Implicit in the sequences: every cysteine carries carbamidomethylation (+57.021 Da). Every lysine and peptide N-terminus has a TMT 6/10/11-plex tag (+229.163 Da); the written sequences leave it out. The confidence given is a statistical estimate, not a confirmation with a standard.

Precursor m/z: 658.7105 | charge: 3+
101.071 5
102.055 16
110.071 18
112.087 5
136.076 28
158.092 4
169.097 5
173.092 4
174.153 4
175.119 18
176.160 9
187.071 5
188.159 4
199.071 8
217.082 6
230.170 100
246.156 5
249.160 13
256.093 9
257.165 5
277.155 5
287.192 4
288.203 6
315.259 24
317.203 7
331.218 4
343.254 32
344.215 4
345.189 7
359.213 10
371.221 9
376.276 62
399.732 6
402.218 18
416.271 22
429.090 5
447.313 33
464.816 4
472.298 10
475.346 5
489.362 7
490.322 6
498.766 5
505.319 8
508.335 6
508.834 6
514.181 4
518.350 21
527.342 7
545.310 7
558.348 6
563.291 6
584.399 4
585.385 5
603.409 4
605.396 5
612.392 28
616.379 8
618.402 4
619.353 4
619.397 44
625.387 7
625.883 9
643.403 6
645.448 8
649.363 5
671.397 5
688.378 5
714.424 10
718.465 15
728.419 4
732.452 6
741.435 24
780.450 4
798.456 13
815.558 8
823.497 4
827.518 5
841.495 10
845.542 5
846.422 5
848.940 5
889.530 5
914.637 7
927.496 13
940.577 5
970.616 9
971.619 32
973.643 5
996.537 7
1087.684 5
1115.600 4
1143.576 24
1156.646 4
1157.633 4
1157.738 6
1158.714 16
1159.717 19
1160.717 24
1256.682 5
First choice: SVPVEGESELVTAAK, firm
Modified residues: only the fixed ones
Calculated monoisotopic mass: 1973.1087 Da
Bonds covered: 12 of 14
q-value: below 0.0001
Protein match: General vesicular transport factor p115 (Uso1, P41542)
Residues: 828-842
Species: Rattus norvegicus
Peak annotations: imm. E (102.055); cleaved tag (230.170); b1 (317.203); y1 (376.276); b2 (416.271); y2 (447.313); y3 (518.350); a4 (584.399); b4 (612.392); y4 (619.397); y5 (718.465); b5 (741.435); b6-H2O (780.450); b6 (798.456); b7 (927.496); b9 (1143.576)

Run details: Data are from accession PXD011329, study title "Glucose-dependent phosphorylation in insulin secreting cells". Sample: Rattus norvegicus. Experimental condition: strain: INS-1E; material: cell lysate; medium: Krebs-Ringer bicarbonate HEPES buffer; multiplexed conditions: high glucose 16.7 mM and low glucose 2.5 mM at 5, 30 and 60 min. Protease used: trypsin. Instrument: LTQ Orbitrap Elite.